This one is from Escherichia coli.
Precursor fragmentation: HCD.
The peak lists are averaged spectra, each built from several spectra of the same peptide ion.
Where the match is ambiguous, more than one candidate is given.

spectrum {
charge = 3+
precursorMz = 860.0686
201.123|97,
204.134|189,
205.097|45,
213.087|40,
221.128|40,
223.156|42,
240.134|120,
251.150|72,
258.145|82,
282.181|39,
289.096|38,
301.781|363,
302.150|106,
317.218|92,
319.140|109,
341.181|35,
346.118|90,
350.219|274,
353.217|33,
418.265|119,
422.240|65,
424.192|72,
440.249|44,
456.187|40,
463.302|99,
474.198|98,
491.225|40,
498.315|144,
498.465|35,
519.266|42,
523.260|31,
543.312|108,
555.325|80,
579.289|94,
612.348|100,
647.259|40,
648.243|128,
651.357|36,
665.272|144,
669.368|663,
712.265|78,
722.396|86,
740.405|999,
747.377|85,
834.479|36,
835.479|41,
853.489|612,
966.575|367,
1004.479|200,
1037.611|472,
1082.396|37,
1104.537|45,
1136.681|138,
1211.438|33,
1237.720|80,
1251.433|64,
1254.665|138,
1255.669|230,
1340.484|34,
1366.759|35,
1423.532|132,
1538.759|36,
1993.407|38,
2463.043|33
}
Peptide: ATFGNMGM[+43.9898]NDEETVALIAGGHTLGK (0.99)
Modifications: carboxylation on M8
Cleavages seen: 14 of 24
Protein's organism: Escherichia coli
Order not shown by the fragments: A1-N5, M6-E11, G24-K25
Peak identities:
y4-NH3²⁺	201.12
y2	204.13
FG internal	205.10
b3-H2O	302.15
y3	317.22
FGN internal	319.14
y4	418.27
b5-NH3	474.20
b5	491.23
y5	555.33
y6	612.35
y7-H2O	651.36
y7	669.37
y8-H2O	722.40
y8	740.41
y9-H2O	835.48
y9	853.49
y10	966.58
y11	1037.61
y12	1136.68
y13	1237.72
y14	1366.76